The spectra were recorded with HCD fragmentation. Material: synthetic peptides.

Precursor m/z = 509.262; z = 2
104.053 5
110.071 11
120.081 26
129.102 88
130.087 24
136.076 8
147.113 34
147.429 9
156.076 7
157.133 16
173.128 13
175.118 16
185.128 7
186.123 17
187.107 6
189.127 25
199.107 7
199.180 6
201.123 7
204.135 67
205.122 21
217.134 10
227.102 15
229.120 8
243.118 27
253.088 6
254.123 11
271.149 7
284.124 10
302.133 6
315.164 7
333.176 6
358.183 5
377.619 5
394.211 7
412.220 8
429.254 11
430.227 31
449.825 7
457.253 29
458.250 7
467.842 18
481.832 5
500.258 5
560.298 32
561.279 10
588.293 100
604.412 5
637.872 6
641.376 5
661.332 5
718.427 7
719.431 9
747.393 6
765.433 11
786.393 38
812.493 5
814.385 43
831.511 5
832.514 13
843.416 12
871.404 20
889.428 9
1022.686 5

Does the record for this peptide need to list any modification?
Nope.

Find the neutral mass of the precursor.
1016.509 Da, i.e. (m/z − 1.00728) × 2.

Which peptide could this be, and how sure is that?
NRSVMPEGK [99%]

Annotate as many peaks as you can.
588.293 = b5 | 129.102 = y1-H2O | 204.135 = y2 | 814.385 = b7 | 786.393 = a7 | 147.113 = y1 | 560.298 = a5 | 430.227 = y4 | 457.253 = b4 | 130.087 = y1-NH3 | 871.404 = b8 | 186.123 = y2-H2O | 227.102 = internal-PE | 843.416 = a8 | 254.123 = b2-NH3 | 429.254 = a4 | 284.124 = internal-PEG | 561.279 = y5 | 412.220 = y4-H2O | 199.107 = internal-PE-CO | 315.164 = y3-H2O | 271.149 = b2 | 333.176 = y3 | 187.107 = y2-NH3 | 500.258 = parent-H2O²⁺ | 358.183 = b3 | 104.053 = M immonium

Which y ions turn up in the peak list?
y1, y2, y3, y4 and y5.

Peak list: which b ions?
b2, b3, b4, b5, b7 and b8.

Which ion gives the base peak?
The m/z 588.293 peak is b5, meaning the first 5 residues (NRSVM), charge 1+.

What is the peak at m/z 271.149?
m/z 271.149, ion b2, the first 2 residues (NR), charge 1+.